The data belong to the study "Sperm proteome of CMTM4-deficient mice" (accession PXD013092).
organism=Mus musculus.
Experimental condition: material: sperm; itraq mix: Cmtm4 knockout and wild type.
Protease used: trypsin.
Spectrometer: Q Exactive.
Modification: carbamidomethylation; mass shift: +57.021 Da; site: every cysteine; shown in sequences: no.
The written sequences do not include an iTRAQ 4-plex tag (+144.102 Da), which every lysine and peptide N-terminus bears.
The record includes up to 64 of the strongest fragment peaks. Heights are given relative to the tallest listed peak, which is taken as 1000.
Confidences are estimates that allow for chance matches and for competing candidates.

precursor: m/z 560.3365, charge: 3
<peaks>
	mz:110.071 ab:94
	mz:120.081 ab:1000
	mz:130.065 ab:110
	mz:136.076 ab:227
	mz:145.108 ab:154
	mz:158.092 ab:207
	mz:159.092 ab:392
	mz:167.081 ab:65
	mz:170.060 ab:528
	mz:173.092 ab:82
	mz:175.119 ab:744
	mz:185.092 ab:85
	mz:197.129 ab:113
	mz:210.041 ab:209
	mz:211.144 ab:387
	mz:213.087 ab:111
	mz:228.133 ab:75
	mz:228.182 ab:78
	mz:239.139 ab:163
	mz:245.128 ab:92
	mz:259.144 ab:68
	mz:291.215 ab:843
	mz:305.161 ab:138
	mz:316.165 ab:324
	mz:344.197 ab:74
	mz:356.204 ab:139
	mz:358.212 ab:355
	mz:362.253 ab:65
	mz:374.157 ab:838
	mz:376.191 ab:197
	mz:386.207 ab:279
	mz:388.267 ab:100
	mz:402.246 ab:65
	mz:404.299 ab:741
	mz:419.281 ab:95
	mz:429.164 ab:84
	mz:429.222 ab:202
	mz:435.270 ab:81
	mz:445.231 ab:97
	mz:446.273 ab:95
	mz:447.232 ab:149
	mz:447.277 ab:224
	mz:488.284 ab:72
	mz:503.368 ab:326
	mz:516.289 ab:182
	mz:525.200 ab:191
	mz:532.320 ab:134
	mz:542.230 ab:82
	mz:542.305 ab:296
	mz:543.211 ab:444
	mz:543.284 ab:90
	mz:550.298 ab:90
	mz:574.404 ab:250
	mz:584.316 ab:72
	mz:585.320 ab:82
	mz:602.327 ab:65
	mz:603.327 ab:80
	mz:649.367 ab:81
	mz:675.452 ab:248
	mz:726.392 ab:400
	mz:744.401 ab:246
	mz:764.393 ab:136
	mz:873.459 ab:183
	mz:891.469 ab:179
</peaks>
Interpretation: NSTLPSFLTAVLK, probability 99%
PTMs: only the fixed ones | Precursor mass error: -1.9 ppm | Explained intensity: 38% | Source protein: Huntingtin (Htt, P42859) | Stretches of unproven order: N1-T3, L4-S6
Ions assigned: 120.081 (Imm-F); 145.108 (intact tag); 291.215 (y1); 404.299 (y2); 429.222 (b3-18); 447.232 (b3); 503.368 (y3); 542.305 (b4-18); 543.284 (b4-17); 574.404 (y4); 675.452 (y5); 726.392 (b6-18); 744.401 (b6); 873.459 (b7-18); 891.469 (b7)